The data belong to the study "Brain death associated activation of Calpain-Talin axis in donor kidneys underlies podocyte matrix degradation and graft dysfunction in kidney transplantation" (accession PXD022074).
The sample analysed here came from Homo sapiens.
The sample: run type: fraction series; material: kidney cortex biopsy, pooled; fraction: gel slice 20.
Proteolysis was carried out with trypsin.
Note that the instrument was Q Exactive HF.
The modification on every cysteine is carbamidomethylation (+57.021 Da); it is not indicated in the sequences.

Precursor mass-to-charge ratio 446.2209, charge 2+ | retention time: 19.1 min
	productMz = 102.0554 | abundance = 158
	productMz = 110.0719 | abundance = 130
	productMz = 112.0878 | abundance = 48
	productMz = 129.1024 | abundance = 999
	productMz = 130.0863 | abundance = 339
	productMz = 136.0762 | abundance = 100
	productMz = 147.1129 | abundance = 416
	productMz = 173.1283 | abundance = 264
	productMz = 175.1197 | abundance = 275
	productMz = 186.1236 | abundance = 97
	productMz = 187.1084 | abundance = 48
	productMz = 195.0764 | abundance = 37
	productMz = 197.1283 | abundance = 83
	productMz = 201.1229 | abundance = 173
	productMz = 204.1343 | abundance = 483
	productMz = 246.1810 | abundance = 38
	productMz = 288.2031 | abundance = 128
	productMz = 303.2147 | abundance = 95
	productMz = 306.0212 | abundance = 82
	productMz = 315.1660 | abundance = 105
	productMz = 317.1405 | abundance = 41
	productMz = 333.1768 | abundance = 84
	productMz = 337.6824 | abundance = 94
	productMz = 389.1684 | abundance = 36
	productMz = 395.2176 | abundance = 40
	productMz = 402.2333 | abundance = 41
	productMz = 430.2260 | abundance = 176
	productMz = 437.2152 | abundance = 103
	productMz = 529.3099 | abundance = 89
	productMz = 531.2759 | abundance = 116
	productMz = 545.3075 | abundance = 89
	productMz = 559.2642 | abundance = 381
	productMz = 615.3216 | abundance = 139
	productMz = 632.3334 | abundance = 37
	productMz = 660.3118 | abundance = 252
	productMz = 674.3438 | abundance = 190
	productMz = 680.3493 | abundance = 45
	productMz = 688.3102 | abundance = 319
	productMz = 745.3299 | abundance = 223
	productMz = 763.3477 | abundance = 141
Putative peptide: RCLEEGK, confident, 99%
Mods: only the fixed ones
Mass error: -0.8 ppm
Explained intensity: 64%
Bonds covered: 5 of 6
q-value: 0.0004
Identified fragments: 102.0554 imm(E); 112.0878 imm(R-NH3); 129.1024 y1-H2O; 130.0863 y1-NH3; 147.1129 y1; 186.1236 y2-H2O; 187.1084 y2-NH3; 204.1343 y2; 315.1660 y3-H2O; 317.1405 b2; 333.1768 y3; 402.2333 a3; 430.2260 b3; 437.2152 prec-H2O++; 559.2642 b4; 660.3118 a5; 688.3102 b5; 745.3299 b6